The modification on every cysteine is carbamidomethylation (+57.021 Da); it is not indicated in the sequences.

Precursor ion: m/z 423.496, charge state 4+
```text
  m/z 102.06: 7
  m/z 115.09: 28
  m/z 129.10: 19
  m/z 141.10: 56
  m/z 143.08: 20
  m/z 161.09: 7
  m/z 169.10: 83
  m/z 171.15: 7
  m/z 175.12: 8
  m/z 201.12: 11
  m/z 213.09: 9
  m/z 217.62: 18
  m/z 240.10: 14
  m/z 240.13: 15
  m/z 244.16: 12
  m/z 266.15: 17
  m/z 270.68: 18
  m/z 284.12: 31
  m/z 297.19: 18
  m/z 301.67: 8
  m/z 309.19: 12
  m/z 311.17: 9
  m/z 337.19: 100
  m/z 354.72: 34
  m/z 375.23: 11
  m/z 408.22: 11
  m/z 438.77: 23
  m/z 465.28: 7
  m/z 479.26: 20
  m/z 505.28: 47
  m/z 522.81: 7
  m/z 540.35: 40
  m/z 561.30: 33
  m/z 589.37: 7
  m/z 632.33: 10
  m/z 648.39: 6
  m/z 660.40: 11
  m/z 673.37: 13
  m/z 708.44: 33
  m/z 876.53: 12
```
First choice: AAPAPAPAPAPAPAPAKPK (99%)
Elemental formula: C79H127N21O20; Theoretical neutral mass: 1689.9566 Da; Share of listed intensity explained: 58%; Protein: Myosin light chain 1/3, skeletal muscle isoform (MYL1, P05976); Organism: Homo sapiens; Neutral mass: 1689.955 Da; Stretches of unproven order: P7-A8, P9-A10, P11-A12, P13-A14, P15-K17, P18-K19
Ion assignments:
```text
  m/z 102.06: 7 n/a
  m/z 115.09: 28 a2
  m/z 129.10: 19 y1-H2O
  m/z 141.10: 56 n/a
  m/z 143.08: 20 b2
  m/z 161.09: 7 n/a
  m/z 169.10: 83 n/a
  m/z 171.15: 7 n/a
  m/z 175.12: 8 n/a
  m/z 201.12: 11 n/a
  m/z 213.09: 9 n/a
  m/z 217.62: 18 n/a
  m/z 240.10: 14 n/a
  m/z 240.13: 15 b3
  m/z 244.16: 12 y2
  m/z 266.15: 17 int. PAP
  m/z 270.68: 18 y5++
  m/z 284.12: 31 n/a
  m/z 297.19: 18 int. PAK
  m/z 301.67: 8 n/a
  m/z 309.19: 12 n/a
  m/z 311.17: 9 b4
  m/z 337.19: 100 int. APAP
  m/z 354.72: 34 y7++
  m/z 375.23: 11 n/a
  m/z 408.22: 11 b5
  m/z 438.77: 23 y9++
  m/z 465.28: 7 int. PAPAK
  m/z 479.26: 20 b6
  m/z 505.28: 47 int. PAPAPA
  m/z 522.81: 7 y11++
  m/z 540.35: 40 y5
  m/z 561.30: 33 n/a
  m/z 589.37: 7 n/a
  m/z 632.33: 10 n/a
  m/z 648.39: 6 n/a
  m/z 660.40: 11 n/a
  m/z 673.37: 13 n/a
  m/z 708.44: 33 y7
  m/z 876.53: 12 y9
```

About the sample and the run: Sample source (organism): Homo sapiens. Sample details: method: strong cation exchange fractionation; extract: strong cation exchange peptide fraction; fraction: SCX fraction 3. The method of fragmentation was HCD.